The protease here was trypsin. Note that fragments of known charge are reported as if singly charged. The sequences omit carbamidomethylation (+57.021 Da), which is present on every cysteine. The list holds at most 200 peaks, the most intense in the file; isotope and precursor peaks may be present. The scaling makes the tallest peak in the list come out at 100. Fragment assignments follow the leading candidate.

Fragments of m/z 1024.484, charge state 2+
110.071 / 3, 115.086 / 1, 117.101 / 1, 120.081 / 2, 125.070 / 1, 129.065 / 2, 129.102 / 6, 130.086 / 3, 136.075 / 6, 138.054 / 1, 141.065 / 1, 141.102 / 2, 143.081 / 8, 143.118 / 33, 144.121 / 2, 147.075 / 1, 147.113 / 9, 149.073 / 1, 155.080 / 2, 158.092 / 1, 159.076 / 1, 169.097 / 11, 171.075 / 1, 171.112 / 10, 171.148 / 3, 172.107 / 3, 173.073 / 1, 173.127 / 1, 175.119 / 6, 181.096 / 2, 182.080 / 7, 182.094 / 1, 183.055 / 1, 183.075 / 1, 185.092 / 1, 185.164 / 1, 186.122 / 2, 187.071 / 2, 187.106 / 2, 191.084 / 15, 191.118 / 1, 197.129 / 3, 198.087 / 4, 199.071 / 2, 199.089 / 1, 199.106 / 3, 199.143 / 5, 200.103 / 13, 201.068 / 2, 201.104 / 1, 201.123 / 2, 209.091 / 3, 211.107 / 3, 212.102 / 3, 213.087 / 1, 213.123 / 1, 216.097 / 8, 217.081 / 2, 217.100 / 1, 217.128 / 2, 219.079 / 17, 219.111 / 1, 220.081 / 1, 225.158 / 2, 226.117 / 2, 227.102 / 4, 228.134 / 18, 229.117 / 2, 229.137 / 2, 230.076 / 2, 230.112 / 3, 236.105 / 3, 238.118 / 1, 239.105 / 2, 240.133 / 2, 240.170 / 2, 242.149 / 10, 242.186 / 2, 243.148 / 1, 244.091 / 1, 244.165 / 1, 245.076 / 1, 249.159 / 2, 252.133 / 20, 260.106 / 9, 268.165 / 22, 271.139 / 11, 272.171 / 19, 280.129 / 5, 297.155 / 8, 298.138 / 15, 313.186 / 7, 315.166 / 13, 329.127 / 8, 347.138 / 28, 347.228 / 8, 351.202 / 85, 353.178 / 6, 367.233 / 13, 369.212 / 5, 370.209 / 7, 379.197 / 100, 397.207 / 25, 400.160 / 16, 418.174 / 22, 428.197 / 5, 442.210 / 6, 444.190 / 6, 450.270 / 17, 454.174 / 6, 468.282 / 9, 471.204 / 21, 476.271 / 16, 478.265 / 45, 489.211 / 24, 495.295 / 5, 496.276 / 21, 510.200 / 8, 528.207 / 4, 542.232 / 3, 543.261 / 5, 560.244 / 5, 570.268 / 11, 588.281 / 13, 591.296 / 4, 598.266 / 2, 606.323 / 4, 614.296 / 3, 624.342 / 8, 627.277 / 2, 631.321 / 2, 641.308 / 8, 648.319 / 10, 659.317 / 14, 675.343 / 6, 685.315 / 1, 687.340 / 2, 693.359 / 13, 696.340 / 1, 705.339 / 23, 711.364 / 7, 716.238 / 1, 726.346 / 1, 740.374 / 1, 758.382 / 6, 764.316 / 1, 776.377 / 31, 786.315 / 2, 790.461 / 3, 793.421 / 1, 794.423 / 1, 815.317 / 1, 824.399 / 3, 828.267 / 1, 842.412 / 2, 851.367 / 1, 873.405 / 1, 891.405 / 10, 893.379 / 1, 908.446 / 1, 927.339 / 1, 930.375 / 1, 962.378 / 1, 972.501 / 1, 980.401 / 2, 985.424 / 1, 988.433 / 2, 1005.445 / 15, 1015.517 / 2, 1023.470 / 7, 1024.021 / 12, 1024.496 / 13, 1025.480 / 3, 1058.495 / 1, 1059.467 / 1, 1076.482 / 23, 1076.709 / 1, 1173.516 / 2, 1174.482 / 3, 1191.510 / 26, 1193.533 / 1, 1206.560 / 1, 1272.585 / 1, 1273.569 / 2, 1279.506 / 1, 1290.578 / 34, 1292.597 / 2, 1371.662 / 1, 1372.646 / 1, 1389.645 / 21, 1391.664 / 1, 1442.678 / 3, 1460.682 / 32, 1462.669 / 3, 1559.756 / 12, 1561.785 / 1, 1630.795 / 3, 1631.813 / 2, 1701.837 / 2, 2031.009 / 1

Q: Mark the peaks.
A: y1 +K (147.113), y3 +SL (347.228), y4 +E (476.271), y5 +D (591.296), y6 +G (648.319), y7 +G (705.339), y8 +A (776.377), y9 +D (891.405), y10 +N (1005.445), y11 +A (1076.482), y12 +D (1191.510), y13 +V (1290.578), y14 +V (1389.645), y15 +A (1460.682), y16 +V (1559.756), y17 +A (1630.795), y18 +A (1701.837), b2 +SM (219.079), b3 +Q (347.138), b4 +A (418.174), b5 +A (489.211), b6 +V (588.281), b7 +A (659.317), b8 +V (758.382), b13 (1272.585), y1-H2O (129.102), y1-NH3 (130.086), y2-H2O (242.186), y12-NH3 (1174.482), y15-H2O (1442.678), y18-H2O²⁺ (842.412), b2-H2O (201.068), b3-H2O (329.127), b4-H2O (400.160), b5-H2O (471.204), b6-H2O (570.268), b7-H2O (641.308), b8-H2O (740.374), a2 (191.084), a7 (631.321), int. GGD (230.076), int. AAV (242.149), int. DAG (244.091), int. QAA (271.139), int. AAVA (313.186), int. QAAV (370.209), b2 M+1 (220.081)

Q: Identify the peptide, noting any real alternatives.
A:
* SMQAAVAVVDANDAGGDESLK (confidence 0.99)